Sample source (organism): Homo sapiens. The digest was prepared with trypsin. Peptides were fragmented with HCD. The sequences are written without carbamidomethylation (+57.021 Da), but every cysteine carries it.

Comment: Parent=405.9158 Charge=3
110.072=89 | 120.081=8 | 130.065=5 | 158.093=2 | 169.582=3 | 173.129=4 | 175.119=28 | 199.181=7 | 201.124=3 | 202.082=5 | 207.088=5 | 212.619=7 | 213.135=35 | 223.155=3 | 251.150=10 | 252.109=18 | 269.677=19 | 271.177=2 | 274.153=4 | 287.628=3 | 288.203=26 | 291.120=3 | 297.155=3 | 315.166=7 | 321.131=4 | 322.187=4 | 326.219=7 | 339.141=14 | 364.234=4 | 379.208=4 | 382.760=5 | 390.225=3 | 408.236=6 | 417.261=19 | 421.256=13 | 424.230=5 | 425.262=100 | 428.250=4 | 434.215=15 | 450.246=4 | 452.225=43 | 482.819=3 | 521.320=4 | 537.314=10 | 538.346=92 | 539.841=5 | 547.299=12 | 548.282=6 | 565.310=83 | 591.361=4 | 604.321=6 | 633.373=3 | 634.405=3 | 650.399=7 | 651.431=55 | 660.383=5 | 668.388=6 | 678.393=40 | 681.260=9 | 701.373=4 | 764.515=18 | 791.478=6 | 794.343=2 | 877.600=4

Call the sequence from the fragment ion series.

A neutral mass of 1214.726 Da follows from the precursor at m/z 405.9158 with charge 3+.

y ladder, read from the C-terminal end, beginning with water plus a proton (19.018):
y1 175.119: +156.101 = R
y2 288.203: +113.084 = L/I
y3 425.262: +137.059 = H
y4 538.346: +113.084 = L/I
y5 651.431: +113.085 = L/I
y6 764.515: +113.084 = L/I
y7 877.600: +113.085 = L/I
Delta (MH+ - last y): 338.13 = a gap, not read here

b series read N-terminus first; origin at a proton (1.007):
b2 252.109: +251.102 = tentatively H + N, order unknown
b3 339.141: +87.032 = S
b4 452.225: +113.084 = L/I
b5 565.310: +113.085 = L/I
b6 678.393: +113.083 = L/I
b7 791.478: +113.085 = L/I
How far from the last b ion to MH+ minus water? 406.24 = a gap, not read here

So far the sequence reads (251.102 Da)SLLLLHLR, with masses in place of the unread parts. Read L as L or I.

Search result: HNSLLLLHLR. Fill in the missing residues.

Gap 251.102 -> HN (251.102)
Its calculated mass is 1214.725 Da, and the precursor gives 1214.726.

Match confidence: 99%
Assignments: 110.072 [imm H], 158.093 [y1-NH3], 173.129 [internal SL-CO], 175.119 [y1], 201.124 [internal SL], 202.082 [internal NS], 213.135 [y3^2], 223.155 [internal LH-CO], 251.150 [internal LH], 252.109 [b2], 269.677 [y4^2], 271.177 [y2-NH3], 274.153 [b5-H2O^2], 288.203 [y2], 297.155 [internal NSL-H2O], 315.166 [internal NSL], 321.131 [b3-H2O], 326.219 [y5^2], 339.141 [b3], 364.234 [internal LLH], 382.760 [y6^2], 408.236 [y3-NH3], 424.230 [a4], 425.262 [y3], 428.250 [internal NSLL], 434.215 [b4-H2O], 452.225 [b4], 482.819 [y8^2], 537.314 [a5], 538.346 [y4], 539.841 [y9^2], 547.299 [b5-H2O], 548.282 [b5-NH3], 565.310 [b5], 634.405 [y5-NH3], 650.399 [a6], 651.431 [y5], 660.383 [b6-H2O], 678.393 [b6], 764.515 [y6], 791.478 [b7], 877.600 [y7]